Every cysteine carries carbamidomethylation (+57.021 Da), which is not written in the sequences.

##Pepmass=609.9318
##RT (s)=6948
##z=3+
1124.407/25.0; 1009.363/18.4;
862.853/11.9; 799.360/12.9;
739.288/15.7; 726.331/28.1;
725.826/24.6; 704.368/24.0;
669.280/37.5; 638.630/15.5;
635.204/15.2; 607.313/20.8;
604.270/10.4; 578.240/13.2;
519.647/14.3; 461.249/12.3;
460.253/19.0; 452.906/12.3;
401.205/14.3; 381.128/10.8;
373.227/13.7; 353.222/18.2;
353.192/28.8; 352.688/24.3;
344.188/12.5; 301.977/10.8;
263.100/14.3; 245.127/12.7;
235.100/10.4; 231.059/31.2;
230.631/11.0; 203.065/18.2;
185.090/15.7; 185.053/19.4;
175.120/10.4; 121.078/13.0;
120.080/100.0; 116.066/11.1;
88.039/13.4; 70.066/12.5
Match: DDFLSDFFDPFSPTR plus a sodium ion in place of a proton (+21.982 Da), site not determined
Conf.: probable
From protein: SHSP domain-containing protein (L484_001270, W9T1J8); Residues: 73-87; Observed mass: 1826.774 Da
Peak identities: 70.066 is immonium P; 88.039 is a1; 120.080 is immonium F; 175.120 is y1; 185.090 is int(SP); 203.065 is a2; 230.631 is y4(2+); 231.059 is b2; 245.127 is int(PF); 263.100 is int(DF); 352.688 is y6(2+); 460.253 is y4; 578.240 is b5; 607.313 is y5; 669.280 is y11(2+); 704.368 is y6; 725.826 is y12(2+); 726.331 is y12(2+) iso1; 799.360 is y13(2+); 1124.407 is b9

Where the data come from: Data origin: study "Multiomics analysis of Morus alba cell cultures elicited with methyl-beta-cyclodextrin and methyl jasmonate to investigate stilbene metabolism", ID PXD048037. Sampled organism(s): Morus alba. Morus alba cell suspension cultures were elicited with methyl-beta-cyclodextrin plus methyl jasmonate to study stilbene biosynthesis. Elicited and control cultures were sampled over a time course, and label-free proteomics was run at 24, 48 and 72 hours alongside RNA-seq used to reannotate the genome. Lyophilized cells washed, phenol protein extraction, methanol/ammonium acetate precipitation, trypsin digestion, C18 cleanup; Agilent 1290 UHPLC with AdvanceBio Peptide mapping column, 3-40% ACN gradient, 6550 iFunnel Q-TOF, Auto MS/MS top 20, label-free. Sample conditions: material: suspension culture cells; extract: total protein, phenol extraction, tryptic digest. Digestion enzyme: trypsin. Setup: 6550 iFunnel Q-TOF LC/MS, CID.